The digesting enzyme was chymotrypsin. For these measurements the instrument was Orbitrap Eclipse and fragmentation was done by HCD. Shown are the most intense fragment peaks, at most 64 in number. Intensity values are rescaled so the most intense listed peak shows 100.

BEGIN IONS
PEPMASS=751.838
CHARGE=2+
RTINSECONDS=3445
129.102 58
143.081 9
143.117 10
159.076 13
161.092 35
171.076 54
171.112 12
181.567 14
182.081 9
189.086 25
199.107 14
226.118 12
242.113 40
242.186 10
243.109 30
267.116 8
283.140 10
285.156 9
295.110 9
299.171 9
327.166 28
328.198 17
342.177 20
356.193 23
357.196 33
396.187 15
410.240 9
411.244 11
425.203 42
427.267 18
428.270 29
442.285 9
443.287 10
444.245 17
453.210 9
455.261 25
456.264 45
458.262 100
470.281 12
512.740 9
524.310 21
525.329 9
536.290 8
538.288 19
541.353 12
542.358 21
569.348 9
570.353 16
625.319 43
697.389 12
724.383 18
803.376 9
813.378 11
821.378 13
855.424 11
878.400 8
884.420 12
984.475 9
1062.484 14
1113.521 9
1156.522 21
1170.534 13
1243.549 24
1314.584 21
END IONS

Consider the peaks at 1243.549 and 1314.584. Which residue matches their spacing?
Measured gap 71.035 versus residue mass 71.037: a match to alanine (A).

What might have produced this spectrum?
TSASGDEMVSLKDY
Chance of being right: 99%
Also possible: none close

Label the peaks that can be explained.
a_2 161.092; b_2-H2O 171.076; y_1 182.081; b_2 189.086; b_3-H2O 242.113; y_3 425.203; internal-SLKD 444.245; y_4 538.288; y_5 625.319; y_6 724.383; y_7 855.424; y_8 984.475; y_10 1156.522; y_11 1243.549; y_12 1314.584

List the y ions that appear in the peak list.
y1, y3, y4, y5, y6, y7, y8, y10, y11 and y12.

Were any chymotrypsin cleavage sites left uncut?
The enzyme failed to cut after L11, giving a count of 1.